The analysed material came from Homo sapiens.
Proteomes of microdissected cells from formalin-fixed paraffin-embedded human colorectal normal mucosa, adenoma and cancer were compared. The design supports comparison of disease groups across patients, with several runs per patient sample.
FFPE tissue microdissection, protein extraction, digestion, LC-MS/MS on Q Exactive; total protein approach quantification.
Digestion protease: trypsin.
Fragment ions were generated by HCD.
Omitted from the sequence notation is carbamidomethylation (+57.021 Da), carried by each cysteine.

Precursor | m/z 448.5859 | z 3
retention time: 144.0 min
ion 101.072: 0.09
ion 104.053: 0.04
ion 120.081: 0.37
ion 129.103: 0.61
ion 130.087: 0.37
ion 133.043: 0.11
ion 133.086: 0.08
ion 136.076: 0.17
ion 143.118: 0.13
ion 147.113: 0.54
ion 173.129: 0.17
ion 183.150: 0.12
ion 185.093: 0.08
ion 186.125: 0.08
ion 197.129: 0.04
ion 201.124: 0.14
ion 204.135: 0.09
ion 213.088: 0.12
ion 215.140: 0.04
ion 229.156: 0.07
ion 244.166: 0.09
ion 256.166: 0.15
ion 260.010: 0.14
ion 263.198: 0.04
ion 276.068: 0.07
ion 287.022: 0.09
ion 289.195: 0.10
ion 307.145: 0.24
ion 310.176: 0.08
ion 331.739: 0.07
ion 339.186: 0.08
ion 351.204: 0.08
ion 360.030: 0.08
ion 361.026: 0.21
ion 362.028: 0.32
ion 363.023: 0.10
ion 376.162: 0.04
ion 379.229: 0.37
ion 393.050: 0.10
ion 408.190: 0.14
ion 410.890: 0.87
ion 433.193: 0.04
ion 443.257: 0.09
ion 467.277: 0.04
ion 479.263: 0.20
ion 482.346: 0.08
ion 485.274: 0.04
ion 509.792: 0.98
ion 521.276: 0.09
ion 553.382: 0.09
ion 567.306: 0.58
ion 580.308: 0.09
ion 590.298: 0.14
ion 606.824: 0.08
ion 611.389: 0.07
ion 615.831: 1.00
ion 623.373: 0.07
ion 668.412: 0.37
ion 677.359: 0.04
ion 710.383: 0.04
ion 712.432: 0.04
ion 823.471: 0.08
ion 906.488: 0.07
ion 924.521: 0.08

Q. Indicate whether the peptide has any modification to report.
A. No, none.

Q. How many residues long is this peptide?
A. 11 residues long.

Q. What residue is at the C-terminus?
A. That is lysine (K).

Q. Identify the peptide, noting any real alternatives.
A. LPDIREVLTCK
Match confidence: very high, 99%
Competing matches: n/a

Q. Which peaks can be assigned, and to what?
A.
* 615.831 = y10^2
* 509.792 = y8^2
* 410.890 = y10^3
* 129.103 = y1-H2O
* 567.306 = y9^2
* 147.113 = y1
* 130.087 = y1-NH3
* 307.145 = y2
* 408.190 = y3
* 183.150 = a2
* 133.043 = immonium C(cam)
* 521.276 = y4
* 823.471 = b7
* 606.824 = y10-H2O^2
* 710.383 = internal-PDIREV